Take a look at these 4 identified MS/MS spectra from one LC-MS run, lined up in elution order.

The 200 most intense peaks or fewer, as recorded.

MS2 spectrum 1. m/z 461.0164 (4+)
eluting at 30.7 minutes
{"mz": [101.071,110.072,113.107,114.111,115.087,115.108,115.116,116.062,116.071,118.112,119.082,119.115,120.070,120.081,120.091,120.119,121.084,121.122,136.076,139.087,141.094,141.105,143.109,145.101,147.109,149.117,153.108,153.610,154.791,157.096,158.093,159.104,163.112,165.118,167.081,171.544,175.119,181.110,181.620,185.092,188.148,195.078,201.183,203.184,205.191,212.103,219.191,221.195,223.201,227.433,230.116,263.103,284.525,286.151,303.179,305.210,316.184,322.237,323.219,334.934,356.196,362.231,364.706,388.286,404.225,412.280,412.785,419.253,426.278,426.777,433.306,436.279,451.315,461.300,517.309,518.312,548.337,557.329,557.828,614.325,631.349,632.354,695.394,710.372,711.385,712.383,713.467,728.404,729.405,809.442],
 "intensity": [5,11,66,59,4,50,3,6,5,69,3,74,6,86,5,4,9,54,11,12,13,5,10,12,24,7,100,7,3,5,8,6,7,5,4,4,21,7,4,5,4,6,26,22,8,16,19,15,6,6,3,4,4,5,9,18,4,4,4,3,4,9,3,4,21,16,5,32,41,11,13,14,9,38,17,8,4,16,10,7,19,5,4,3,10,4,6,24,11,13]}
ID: [+304.2054]-NK[+304.2054]FDPNLTQR, 99%
Modified residues: an iTRAQ 8-plex tag on the N-terminus and an iTRAQ 8-plex tag on K2; Monoisotopic mass: 1840.0417 Da; Cleavages seen: 8 of 9
Annotation: 101.071 -> imm(Q), 113.107 -> reporter ion, 114.111 -> reporter ion, 115.108 -> reporter ion, 115.116 -> reporter ion, 118.112 -> reporter ion, 119.115 -> reporter ion, 120.119 -> reporter ion, 121.122 -> reporter ion, 158.093 -> y1-NH3, 175.119 -> y1, 286.151 -> y2-NH3, 303.179 -> y2, 305.210 -> intact tag, 356.196 -> y6-NH3^2+, 364.706 -> y6^2+, 404.225 -> y3, 419.253 -> b1, 426.278 -> b2^2+, 426.777 -> b2^2+ isotope, 517.309 -> y4, 518.312 -> y4 isotope, 557.329 -> b4^2+, 557.828 -> b4^2+ isotope, 614.325 -> y5-NH3, 631.349 -> y5, 632.354 -> y5 isotope, 728.404 -> y6, 729.405 -> y6 isotope

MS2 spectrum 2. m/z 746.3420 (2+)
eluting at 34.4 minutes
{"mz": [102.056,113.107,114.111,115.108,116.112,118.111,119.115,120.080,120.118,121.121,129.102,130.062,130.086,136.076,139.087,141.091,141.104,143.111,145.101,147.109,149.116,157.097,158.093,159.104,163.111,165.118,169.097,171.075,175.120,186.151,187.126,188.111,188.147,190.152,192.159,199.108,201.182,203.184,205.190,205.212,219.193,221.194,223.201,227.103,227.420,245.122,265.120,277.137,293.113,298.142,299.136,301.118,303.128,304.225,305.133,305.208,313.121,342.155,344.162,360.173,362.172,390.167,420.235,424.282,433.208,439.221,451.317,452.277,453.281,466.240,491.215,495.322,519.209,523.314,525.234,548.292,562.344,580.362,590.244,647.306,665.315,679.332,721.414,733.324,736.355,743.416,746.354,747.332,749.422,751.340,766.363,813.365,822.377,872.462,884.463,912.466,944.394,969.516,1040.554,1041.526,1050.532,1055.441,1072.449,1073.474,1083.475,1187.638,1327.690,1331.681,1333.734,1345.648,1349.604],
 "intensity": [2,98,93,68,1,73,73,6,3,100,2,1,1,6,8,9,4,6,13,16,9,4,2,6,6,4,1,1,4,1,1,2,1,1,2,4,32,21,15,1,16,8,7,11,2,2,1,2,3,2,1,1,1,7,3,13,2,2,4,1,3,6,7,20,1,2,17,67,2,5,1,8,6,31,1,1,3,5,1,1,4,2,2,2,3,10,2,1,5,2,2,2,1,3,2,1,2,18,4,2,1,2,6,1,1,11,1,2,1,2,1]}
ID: [+304.2054]-DQMSMEGFSR, 90%
Modified residues: an iTRAQ 8-plex tag on the N-terminus; Monoisotopic mass: 1490.6801 Da; Cleavages seen: 8 of 9
Annotation: 102.056 -> imm(E), 113.107 -> reporter ion, 114.111 -> reporter ion, 115.108 -> reporter ion, 116.112 -> reporter ion, 118.111 -> reporter ion, 119.115 -> reporter ion, 120.118 -> reporter ion, 121.121 -> reporter ion, 158.093 -> y1-NH3, 175.120 -> y1, 245.122 -> y2-NH3, 298.142 -> y5^2+, 305.208 -> intact tag, 420.235 -> b1, 466.240 -> y4, 548.292 -> b2, 679.332 -> b3, 766.363 -> b4, 813.365 -> y7, 944.394 -> y8, 1055.441 -> y9-NH3, 1072.449 -> y9, 1083.475 -> b7
Likely also present: [+304.2054]-FAPEYEK[+304.2054], charge 2, m/z 746.41; its peaks: 451.317 -> y1, 523.314 -> b2, 580.362 -> y2, 743.416 -> y3, 872.462 -> y4, 912.466 -> b5, 969.516 -> y5, 1040.554 -> y6

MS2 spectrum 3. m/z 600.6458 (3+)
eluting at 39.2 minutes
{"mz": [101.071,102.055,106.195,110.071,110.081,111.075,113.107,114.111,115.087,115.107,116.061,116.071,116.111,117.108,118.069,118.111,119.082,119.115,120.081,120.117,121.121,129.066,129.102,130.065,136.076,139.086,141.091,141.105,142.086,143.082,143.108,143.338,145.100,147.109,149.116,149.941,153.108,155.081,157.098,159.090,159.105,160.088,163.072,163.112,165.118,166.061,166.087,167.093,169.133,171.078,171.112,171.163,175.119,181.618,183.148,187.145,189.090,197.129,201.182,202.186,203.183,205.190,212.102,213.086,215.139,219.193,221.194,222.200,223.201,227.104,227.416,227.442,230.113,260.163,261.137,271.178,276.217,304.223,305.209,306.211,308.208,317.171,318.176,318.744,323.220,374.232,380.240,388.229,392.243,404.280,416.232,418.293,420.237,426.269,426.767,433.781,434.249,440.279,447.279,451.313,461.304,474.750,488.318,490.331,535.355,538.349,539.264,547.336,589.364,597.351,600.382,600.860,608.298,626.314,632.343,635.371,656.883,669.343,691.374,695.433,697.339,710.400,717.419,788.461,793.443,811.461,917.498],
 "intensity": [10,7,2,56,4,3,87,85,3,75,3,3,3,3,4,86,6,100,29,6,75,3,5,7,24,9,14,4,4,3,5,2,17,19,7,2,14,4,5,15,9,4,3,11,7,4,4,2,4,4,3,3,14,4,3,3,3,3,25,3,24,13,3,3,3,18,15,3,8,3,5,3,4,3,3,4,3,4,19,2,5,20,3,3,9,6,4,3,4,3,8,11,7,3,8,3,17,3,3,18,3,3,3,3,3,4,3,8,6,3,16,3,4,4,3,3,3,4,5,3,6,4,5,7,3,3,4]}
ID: [+304.2054]-SM[+15.9949]SAWEAQTVTLR, 90%
Modified residues: an iTRAQ 8-plex tag on the N-terminus and oxidation on M2; Monoisotopic mass: 1798.9190 Da; Cleavages seen: 9 of 12
Annotation: 101.071 -> imm(Q), 102.055 -> imm(E), 113.107 -> reporter ion, 114.111 -> reporter ion, 115.107 -> reporter ion, 116.111 -> reporter ion, 117.108 -> reporter ion, 118.111 -> reporter ion, 119.115 -> reporter ion, 120.117 -> reporter ion, 121.121 -> reporter ion, 159.090 -> imm(W), 175.119 -> y1, 271.178 -> y2-NH3, 305.209 -> intact tag, 306.211 -> intact tag isotope, 392.243 -> b1, 488.318 -> y4, 589.364 -> y5, 608.298 -> b3-H2O, 626.314 -> b3, 697.339 -> b4, 717.419 -> y6, 788.461 -> y7, 917.498 -> y8

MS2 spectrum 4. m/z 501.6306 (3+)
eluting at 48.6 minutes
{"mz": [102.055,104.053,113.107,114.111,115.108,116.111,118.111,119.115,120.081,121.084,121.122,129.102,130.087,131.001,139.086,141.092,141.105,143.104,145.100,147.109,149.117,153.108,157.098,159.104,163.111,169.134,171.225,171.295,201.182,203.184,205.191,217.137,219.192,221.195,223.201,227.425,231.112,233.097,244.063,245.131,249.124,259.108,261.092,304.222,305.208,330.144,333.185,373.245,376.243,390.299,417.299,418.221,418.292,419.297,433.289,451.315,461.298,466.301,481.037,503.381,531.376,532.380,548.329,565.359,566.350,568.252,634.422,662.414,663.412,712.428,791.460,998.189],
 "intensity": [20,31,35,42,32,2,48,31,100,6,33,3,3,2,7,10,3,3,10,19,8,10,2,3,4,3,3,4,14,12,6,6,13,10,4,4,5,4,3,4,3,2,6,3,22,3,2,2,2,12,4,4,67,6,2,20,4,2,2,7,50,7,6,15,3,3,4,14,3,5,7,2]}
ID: [+304.2054]-ILMEFNK[+304.2054], 98%
Modified residues: an iTRAQ 8-plex tag on the N-terminus and an iTRAQ 8-plex tag on K7; Monoisotopic mass: 1501.8788 Da; Cleavages seen: 6 of 6
Annotation: 102.055 -> imm(E), 104.053 -> imm(M), 113.107 -> reporter ion, 114.111 -> reporter ion, 115.108 -> reporter ion, 116.111 -> reporter ion, 118.111 -> reporter ion, 119.115 -> reporter ion, 121.122 -> reporter ion, 217.137 -> LM-CO internal, 245.131 -> LM internal, 390.299 -> a1, 418.292 -> b1, 419.297 -> b1 isotope, 451.315 -> y1, 503.381 -> a2, 531.376 -> b2, 532.380 -> b2 isotope, 548.329 -> y2-NH3, 565.359 -> y2, 634.422 -> a3, 662.414 -> b3, 663.412 -> b3 isotope, 712.428 -> y3, 791.460 -> b4

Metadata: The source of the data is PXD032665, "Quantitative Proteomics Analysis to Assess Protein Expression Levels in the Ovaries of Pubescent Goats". Sampled organism(s): Capra hircus. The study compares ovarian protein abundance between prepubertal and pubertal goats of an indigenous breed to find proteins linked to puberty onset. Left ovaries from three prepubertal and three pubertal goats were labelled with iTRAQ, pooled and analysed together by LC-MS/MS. Experimental condition: strain: Anhui white goat; material: ovary; itraq mix: prepubertal and pubertal ovaries. The peptides result from digestion with trypsin. Instrument used: Q Exactive HF.